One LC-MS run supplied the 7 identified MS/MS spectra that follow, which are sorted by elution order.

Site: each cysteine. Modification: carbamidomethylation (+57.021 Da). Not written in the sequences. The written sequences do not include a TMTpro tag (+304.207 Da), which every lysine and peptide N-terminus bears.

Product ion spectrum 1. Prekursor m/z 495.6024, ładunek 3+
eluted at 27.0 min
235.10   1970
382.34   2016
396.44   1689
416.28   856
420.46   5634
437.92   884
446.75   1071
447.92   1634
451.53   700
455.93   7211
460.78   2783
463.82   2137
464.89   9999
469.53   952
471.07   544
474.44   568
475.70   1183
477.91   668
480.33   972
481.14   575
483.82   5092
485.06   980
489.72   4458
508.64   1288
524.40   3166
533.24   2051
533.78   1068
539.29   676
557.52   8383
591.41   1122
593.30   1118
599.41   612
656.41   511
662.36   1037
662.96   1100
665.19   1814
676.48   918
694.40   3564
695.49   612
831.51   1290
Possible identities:
#1 DHPHTAAYLR (prob. 99%)
Share of listed intensity explained: 51%
Protein: Putative peptidyl-tRNA hydrolase PTRHD1 (Ptrhd1, D3Z4S3)
Protein positions: 64-73
Measured neutral mass: 1483.785 Da
Fragment ions: [(396.44, "b4^2"), (416.28, "y7^2"), (420.46, "b1"), (437.92, "b5-H2O^2 or b9^3"), (446.75, "b5^2"), (451.53, "y3"), (464.89, "y8^2"), (489.72, "precursor-H2O^3"), (533.24, "y9^2"), (539.29, "b2-H2O"), (557.52, "b2"), (593.30, "y5"), (599.41, "b8^2"), (694.40, "y6"), (695.49, "y6 13C"), (831.51, "y7")]

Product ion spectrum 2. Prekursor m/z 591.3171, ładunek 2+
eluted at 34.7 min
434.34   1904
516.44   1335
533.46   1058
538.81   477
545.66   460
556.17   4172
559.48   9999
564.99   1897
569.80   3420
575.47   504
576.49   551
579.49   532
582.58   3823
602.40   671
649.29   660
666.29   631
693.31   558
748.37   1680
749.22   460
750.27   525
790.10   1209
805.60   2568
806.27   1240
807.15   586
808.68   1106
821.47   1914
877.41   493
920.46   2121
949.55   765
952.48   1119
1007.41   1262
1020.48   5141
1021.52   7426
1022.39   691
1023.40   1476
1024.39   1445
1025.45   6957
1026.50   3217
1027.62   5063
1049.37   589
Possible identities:
#1 EVCGAVSR (prob. 90%)
Share of listed intensity explained: 20%
Protein: Hexokinase HKDC1 (Hkdc1, Q91W97)
Protein positions: 818-825
Measured neutral mass: 1180.620 Da
Fragment ions: [(434.34, "b1"), (533.46, "b2"), (582.58, "precursor-H2O^2"), (649.29, "y6"), (693.31, "b3"), (748.37, "y7"), (749.22, "y7 13C"), (750.27, "b4"), (821.47, "b5"), (920.46, "b6"), (1007.41, "b7")]

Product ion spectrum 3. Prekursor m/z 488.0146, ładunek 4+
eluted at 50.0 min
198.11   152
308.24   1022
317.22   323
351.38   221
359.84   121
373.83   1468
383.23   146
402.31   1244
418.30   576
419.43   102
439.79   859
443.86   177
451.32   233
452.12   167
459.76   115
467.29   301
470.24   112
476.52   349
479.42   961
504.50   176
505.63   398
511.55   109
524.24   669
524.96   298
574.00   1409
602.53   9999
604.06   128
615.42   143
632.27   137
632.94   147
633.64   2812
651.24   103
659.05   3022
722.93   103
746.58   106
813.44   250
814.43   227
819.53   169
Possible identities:
#1 LSQIGVENTEENRR (prob. 99%)
Share of listed intensity explained: 76%
Protein: Fructose-bisphosphate aldolase C (Aldoc, P05063)
Protein positions: 44-57
Measured neutral mass: 1948.029 Da
Fragment ions: [(373.83, "b4^2"), (402.31, "y10^3 or b5^2"), (418.30, "b1"), (419.43, "b1 13C"), (439.79, "y11^3"), (524.24, "y8^2"), (574.00, "y9^2"), (602.53, "y10^2"), (633.64, "b3"), (659.05, "y11^2")]

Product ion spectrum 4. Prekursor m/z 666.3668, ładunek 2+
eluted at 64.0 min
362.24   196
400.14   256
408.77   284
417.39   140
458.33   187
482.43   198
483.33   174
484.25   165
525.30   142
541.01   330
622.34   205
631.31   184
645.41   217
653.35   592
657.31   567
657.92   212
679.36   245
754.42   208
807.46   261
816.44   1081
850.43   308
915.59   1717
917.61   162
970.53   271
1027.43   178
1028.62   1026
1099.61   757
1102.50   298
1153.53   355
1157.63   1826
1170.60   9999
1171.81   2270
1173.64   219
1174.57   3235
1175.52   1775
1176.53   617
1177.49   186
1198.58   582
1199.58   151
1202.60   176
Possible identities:
#1 GYQYVLER (prob. 99%)
Share of listed intensity explained: 25%
Protein: Beta-crystallin A2 (Cryba2, Q9JJV1)
Protein positions: 160-167
Measured neutral mass: 1330.719 Da
Fragment ions: [(362.24, "b1"), (525.30, "b2"), (653.35, "b3"), (657.31, "precursor-H2O^2"), (679.36, "y5"), (807.46, "y6"), (816.44, "b4"), (915.59, "b5"), (970.53, "y7"), (1028.62, "b6"), (1157.63, "b7")]

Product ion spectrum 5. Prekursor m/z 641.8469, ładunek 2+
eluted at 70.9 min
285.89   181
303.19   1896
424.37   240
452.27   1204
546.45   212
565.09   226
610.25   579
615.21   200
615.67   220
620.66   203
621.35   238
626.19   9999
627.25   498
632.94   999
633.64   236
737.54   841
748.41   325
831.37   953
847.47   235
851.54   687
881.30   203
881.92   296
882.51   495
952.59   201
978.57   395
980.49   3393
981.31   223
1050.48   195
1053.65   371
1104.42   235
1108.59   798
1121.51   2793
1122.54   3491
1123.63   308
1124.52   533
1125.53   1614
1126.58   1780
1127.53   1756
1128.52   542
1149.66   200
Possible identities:
#1 FWVNEQR (prob. 90%)
Share of listed intensity explained: 31%
Protein: Retinal-specific phospholipid-transporting ATPase ABCA4 (Abca4, O35600)
Protein positions: 1549-1555
Measured neutral mass: 1281.679 Da
Fragment ions: [(303.19, "y2"), (424.37, "a1"), (452.27, "b1"), (610.25, "a2"), (621.35, "b2-NH3"), (632.94, "precursor-H2O^2"), (737.54, "b3"), (831.37, "y6"), (851.54, "b4"), (952.59, "a5"), (980.49, "b5"), (981.31, "b5 13C"), (1108.59, "b6")]

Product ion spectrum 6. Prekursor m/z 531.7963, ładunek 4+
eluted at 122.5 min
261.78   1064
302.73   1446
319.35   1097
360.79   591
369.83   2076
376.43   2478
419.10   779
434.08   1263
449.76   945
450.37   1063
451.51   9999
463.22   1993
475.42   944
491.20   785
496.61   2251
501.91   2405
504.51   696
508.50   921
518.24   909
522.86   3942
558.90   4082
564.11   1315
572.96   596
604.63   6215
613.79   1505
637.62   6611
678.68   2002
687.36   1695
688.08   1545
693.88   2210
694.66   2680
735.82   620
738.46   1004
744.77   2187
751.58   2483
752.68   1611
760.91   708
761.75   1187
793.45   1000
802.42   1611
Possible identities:
#1 EVAFFNNFLTDAK (prob. 99%)
Share of listed intensity explained: 47%
Protein: Serrate RNA effector molecule homolog (Srrt, Q99MR6)
Protein positions: 745-757
Measured neutral mass: 2123.156 Da
Fragment ions: [(319.35, "y3^2"), (451.51, "y1"), (491.20, "y6-H2O^2"), (504.51, "y2-H2O"), (522.86, "y2"), (564.11, "b7^2"), (604.63, "b3"), (637.62, "y3 or b8^2"), (735.82, "b10-H2O^2"), (738.46, "y4"), (744.77, "b10^2"), (751.58, "b4"), (760.91, "y10^2")]

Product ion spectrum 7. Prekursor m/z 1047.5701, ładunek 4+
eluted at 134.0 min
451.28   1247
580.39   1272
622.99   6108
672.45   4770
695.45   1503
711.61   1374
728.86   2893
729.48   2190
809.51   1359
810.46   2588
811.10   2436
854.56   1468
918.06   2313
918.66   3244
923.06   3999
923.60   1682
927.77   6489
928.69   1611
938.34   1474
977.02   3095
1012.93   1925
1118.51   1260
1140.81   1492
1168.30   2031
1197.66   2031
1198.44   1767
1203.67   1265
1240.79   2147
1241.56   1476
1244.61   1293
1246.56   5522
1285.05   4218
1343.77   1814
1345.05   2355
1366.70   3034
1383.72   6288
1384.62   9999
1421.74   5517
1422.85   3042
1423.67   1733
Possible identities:
#1 VSVEQIANVVLYSSDYYVKPVASEETQEK (prob. 90%)
Share of listed intensity explained: 49%
Protein: S-arrestin (Sag, P20443)
Protein positions: 240-268
Measured neutral mass: 4186.251 Da
Fragment ions: [(451.28, "y1"), (580.39, "y2"), (622.99, "b9^2"), (672.45, "b10^2"), (711.61, "y10^2"), (809.51, "y4"), (810.46, "b12^2"), (927.77, "y11^2"), (938.34, "y5"), (977.02, "y12^2"), (1118.51, "b17^2"), (1197.66, "y15^2"), (1244.61, "b9"), (1285.05, "y17^2"), (1343.77, "b10"), (1366.70, "y18^2"), (1383.72, "b19^2"), (1421.74, "y10")]

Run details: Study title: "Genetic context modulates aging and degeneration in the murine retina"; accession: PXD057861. The sample material stems from Mus musculus. Proteomics part of a multi-omics study of retinal aging across nine genetically diverse mouse strains (C57BL/6J, 129S1/SvImJ, NZO/HlLtJ, WSB/EiJ, CAST/EiJ, PWK/PhJ, NOD/ShiLtJ, A/J, BALB/cJ) at 4, 12 and 18+ months in both sexes. Retinal samples were randomized into TMTpro 16-plex multiplexes with a pooled carrier channel, so each run mixes strains and ages. Half retinas extracted in methanol:acetonitrile:water, protein pellets resolubilized, reduced, alkylated, trypsin digested, C18 cleaned, TMTpro 16-plex labelled with pooled carrier; nanoLC 180 min on Orbitrap Eclipse with FAIMS, SPS MS3 real-time search, positive mode. Digestion of the proteins employed trypsin. Instrument: Orbitrap Eclipse (fragmentation by CID). Fragment masses are of low resolution, good to about 0.5 m/z.